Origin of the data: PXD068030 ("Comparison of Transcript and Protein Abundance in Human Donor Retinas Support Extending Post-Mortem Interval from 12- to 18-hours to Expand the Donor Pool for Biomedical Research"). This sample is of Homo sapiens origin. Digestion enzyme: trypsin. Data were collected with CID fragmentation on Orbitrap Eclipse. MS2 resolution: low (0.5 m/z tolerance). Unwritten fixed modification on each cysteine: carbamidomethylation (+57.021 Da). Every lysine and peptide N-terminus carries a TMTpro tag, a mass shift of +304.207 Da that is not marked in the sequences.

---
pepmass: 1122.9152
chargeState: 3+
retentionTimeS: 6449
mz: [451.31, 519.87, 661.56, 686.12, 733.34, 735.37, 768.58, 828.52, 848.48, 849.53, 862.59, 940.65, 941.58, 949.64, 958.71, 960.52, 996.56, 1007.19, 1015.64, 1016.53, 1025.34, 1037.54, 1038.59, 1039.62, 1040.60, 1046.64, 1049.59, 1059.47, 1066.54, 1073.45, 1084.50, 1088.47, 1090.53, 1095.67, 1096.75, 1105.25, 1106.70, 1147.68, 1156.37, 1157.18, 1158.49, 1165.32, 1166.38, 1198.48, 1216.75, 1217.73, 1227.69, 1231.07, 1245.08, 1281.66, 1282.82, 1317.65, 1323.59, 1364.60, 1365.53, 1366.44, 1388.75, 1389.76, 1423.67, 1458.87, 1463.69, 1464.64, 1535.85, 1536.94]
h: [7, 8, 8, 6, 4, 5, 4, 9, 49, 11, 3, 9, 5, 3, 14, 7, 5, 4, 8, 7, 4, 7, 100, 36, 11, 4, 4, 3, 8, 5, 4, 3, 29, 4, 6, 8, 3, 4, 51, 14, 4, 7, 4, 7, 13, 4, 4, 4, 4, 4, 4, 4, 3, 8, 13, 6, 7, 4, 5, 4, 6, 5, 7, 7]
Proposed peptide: SDVEIPATVTAFSFEDDTVPLS(ph)PLK [0.98]
Formula: C137[13C]14H239N28[15N]4O51P
Share of listed intensity explained: 61%
Bonds covered: 10 of 24
Ions assigned:
| m/z | ion |
|---|---|
| 1038.59 | y6 |
| 1156.37 | b19-H2O++ |
| 848.48 | b5 |
| 1039.62 | y6 13C |
| 1090.53 | precursor-H3PO4+++ |
| 1216.75 | b9 |
| 849.53 | b5 13C |
| 828.52 | y4 |
| 940.65 | y6-H3PO4 |
| 661.56 | y3 |
| 519.87 | y6++ |
| 1535.85 | b12 |
| 1536.94 | b12 13C |
| 1388.75 | b11 |
| 451.31 | y1 |
| 735.37 | b4 |
| 1317.65 | b10 |
| 768.58 | b12++ |
| 1217.73 | b9 13C |
| 1458.87 | b24++ |
| 1389.76 | b11 13C |